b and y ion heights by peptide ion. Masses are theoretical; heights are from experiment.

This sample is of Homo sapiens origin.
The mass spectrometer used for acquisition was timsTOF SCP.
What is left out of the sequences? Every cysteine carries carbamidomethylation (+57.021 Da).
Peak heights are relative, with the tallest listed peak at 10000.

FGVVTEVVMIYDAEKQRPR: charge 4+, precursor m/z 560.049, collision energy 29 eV
(304.1656, 9751) b3
(342.7168, 8394) y5^2+
(407.2381, 6050) y6^2+
(442.7567, 10000) y7^2+
(633.3243, 6172) b6
(638.3439, 4939) y10^2+
(684.4264, 7778) y5
(703.8641, 9136) y11^2+
(732.3926, 3950) b7
(753.3983, 8271) y12^2+
(831.4611, 8643) b8

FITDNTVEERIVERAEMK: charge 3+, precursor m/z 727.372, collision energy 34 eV
(261.1598, 4678) b2
(278.1533, 8901) y2
(362.2074, 3945) b3
(382.1920, 4678) y6^2+
(477.2344, 4678) b4
(566.3188, 4128) y9^2+
(630.8401, 2202) y10^2+
(634.3341, 3945) y5
(692.3250, 917) b6
(695.3614, 5229) y11^2+
(709.3698, 6787) b12^2+
(744.8956, 2202) y12^2+
(763.3767, 5688) y6
(773.8910, 5044) b13^2+
(795.4194, 6328) y13^2+
(852.4409, 5688) y14^2+
(862.4451, 2111) y7
(909.9543, 6240) y15^2+
(951.9814, 5596) b16^2+
(960.4782, 10000) y16^2+
(975.5292, 5688) y8
(1017.0202, 5596) y17^2+
(1017.5016, 4587) b17^2+

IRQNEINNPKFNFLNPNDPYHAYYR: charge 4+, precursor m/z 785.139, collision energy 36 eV
(485.2325, 10000) y7^2+
(501.2456, 2737) y3
(512.2939, 3582) b4
(542.7460, 3879) y8^2+
(572.2827, 2637) y4
(604.3307, 2339) b10^2+
(641.3365, 3979) b5
(648.2938, 5620) y10^2+
(677.8649, 1791) b11^2+
(709.3416, 1841) y5
(734.8864, 2886) b12^2+
(754.4206, 448) b6
(864.9626, 3083) b14^2+
(868.4636, 1144) b7
(872.4050, 2488) y6
(969.4577, 1443) y7
(982.5065, 3384) b8
(1084.4846, 2786) y8
(1085.0454, 2537) b18^2+
(1198.5276, 1045) y9
(1295.5803, 547) y10

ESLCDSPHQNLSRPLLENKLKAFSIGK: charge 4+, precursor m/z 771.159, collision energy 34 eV
(217.0819, 4031) b2
(317.2183, 3284) y3
(330.1660, 4104) b3
(375.7291, 5449) y7^2+
(404.2504, 3657) y4
(490.1966, 4180) b4
(551.3188, 4851) y5
(553.3400, 6270) y10^2+
(584.7380, 4702) b10^2+
(605.2236, 4478) b5
(622.3559, 6196) y6
(692.2556, 3730) b6
(750.4509, 10000) y7
(762.8466, 4626) b13^2+
(779.4718, 4553) y14^2+
(863.5349, 821) y8
(867.9150, 5225) b15^2+
(926.3672, 4180) b8
(988.9784, 3657) b17^2+
(991.6299, 2462) y9
(1014.6019, 5151) y18^2+
(1054.4258, 1642) b9
(1110.0474, 3657) b19^2+
(1234.7155, 2015) y11

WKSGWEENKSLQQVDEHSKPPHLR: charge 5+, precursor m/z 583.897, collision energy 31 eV
(288.2030, 5137) y2
(315.1815, 5137) b2
(425.2619, 4685) y3
(452.2034, 5674) b7^2+
(522.3147, 6035) y4
(550.8016, 5586) y9^2+
(608.3151, 10000) y10^2+
(616.7884, 5405) b10^2+
(619.3674, 6309) y5
(645.3143, 4414) b5
(657.8493, 4324) y11^2+
(673.3304, 4233) b11^2+
(747.4624, 4595) y6
(774.3569, 3064) b6
(834.4944, 2072) y7
(842.4499, 2612) y14^2+
(885.9659, 5493) y15^2+
(971.5533, 2162) y8

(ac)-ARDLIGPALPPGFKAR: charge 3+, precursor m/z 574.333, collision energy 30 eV
(270.1561, 5361) b2
(334.6899, 10000) b6^2+
(338.2005, 7090) y6^2+
(374.2510, 5454) y3
(385.1830, 4272) b3
(386.7269, 8271) y7^2+
(498.2671, 2727) b4
(521.3195, 3818) y4
(527.3138, 3455) y10^2+
(578.3409, 3455) y5
(611.3511, 7271) b5
(612.3666, 5000) y12^2+
(668.3726, 3909) b6
(675.3937, 5908) y6
(772.4464, 7729) y7
(836.4625, 5454) b8
(949.5466, 5454) b9